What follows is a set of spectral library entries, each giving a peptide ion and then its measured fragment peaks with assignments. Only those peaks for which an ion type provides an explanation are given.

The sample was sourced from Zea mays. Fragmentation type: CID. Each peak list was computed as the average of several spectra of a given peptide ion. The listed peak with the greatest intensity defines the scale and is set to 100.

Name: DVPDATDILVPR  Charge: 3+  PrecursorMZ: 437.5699
#1 213.082;31 int PD
#2 272.169;68 y(2)
#3 284.124;16 int PDA
#4 330.161;8 int TDI
#5 371.237;79 y(3)
#6 372.236;16 y(3) isotope
#7 484.321;100 y(4)
#8 500.192;68 int PDATD
#9 548.801;19 y(10)^2
#10 597.409;20 y(5)
#11 613.278;10 int PDATDI
#12 712.426;19 y(6)
#13 827.375;15 b(8)
Estimated probability: 99%